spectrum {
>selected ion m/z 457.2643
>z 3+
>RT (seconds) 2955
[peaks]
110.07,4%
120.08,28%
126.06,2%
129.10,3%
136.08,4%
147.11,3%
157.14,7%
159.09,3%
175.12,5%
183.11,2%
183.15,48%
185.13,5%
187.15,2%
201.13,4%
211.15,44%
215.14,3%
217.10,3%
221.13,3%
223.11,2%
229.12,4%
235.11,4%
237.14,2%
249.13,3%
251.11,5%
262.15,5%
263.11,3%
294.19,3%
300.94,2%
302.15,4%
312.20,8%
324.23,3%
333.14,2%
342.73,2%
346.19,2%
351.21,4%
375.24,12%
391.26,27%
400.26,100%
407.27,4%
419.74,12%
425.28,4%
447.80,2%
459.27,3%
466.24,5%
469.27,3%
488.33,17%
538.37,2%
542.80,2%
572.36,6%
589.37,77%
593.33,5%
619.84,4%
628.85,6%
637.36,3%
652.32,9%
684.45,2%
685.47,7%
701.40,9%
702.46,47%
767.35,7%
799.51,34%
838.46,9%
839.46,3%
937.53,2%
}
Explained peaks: 175.12 = y1 +R, 346.19 = y3 +NG, 459.27 = y4 +I, 572.36 = y5 +L, 701.40 = y6 +E, 351.21 = y6²⁺, 838.46 = y7 +H, 419.74 = y7²⁺, 937.53 = y8 +V, 469.27 = y8²⁺, 542.80 = y9²⁺ +F, 593.33 = y10²⁺ +T, 628.85 = y11²⁺ +A, 185.13 = b2 +IA, 619.84 = y11-H2O²⁺, 157.14 = a2, 110.07 = imm(H), 120.08 = imm(F)
Sequence: IATFVHELINGR (confidence 99%)
PTMs: none
Calculated mass: 1368.7514 Da
Precursor mass error: +14.4 ppm
Intensity explained: 18%
Bonds covered: 10 of 11
Source protein: Phosphohydrolase (CKN69_09725, A0A7Z8CX49)
Location: 666-677
Organism: Carnobacterium divergens
Probably co-isolated: IPLTIISR/2 at m/z 456.80, with 211.15 = b2, 262.15 = y2, 324.23 = b3, 375.24 = y3, 425.28 = b4, 488.33 = y4, 538.37 = b5, 589.37 = y5, 702.46 = y6, 799.51 = y7

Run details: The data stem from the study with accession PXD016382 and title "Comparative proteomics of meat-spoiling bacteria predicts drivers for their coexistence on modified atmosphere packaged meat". Sample conditions: material: bacterial cells; medium: meat simulation medium; time: exponential growth phase. Protein digestion was performed with trypsin. Measured on Q Exactive HF-X (HCD).